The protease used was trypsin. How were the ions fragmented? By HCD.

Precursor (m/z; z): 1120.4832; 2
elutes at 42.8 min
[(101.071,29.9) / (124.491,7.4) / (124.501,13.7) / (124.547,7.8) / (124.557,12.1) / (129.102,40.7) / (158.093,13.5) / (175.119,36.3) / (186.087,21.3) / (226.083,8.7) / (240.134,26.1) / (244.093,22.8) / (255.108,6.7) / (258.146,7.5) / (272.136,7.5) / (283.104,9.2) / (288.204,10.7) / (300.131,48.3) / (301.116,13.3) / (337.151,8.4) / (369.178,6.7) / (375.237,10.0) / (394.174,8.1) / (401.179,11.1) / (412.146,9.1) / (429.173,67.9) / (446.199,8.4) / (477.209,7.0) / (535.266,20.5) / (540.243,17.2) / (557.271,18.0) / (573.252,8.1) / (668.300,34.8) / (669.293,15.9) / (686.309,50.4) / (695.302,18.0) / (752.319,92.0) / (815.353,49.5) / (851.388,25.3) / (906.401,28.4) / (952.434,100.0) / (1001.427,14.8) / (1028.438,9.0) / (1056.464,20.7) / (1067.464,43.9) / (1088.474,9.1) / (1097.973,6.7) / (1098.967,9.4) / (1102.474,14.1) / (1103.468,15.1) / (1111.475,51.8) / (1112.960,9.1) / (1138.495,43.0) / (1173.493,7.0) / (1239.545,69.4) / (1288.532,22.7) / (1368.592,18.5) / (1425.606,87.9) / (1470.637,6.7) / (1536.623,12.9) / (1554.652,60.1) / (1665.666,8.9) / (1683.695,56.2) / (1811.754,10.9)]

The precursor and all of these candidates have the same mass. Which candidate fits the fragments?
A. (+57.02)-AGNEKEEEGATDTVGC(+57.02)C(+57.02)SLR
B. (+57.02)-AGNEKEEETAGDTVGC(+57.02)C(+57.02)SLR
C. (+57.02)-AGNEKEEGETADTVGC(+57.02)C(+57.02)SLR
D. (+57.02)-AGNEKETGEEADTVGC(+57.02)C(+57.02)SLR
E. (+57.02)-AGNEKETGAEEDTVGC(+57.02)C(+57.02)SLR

Option C. A count of matched b and y ions gives 25 for A, 23 for B, 27 for C, 23 for D and 21 for E.

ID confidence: 90%
Identified fragments:
101.071,a1
158.093,a2
175.119,y1
186.087,b2
226.083,NE-H2O internal
240.134,EK-H2O internal
244.093,NE internal
258.146,EK internal
272.136,a3
283.104,b3-NH3
288.204,y2
300.131,b3
301.116,GNE internal
375.237,y3
401.179,a4
412.146,b4-NH3
429.173,b4
535.266,y4
540.243,b5-NH3
557.271,b5
668.300,b6-H2O
669.293,b6-NH3
686.309,b6
695.302,y5
752.319,y6
815.353,b7
851.388,y7
906.401,y16^2
952.434,y8
1001.427,b9
1056.464,y19^2
1067.464,y9
1102.474,b10
1103.468,b10 M+1
1111.475,precursor-H2O^2
1138.495,y10
1173.493,b11
1239.545,y11
1288.532,b12
1368.592,y12
1425.606,y13
1470.637,b14-H2O
1554.652,y14
1683.695,y15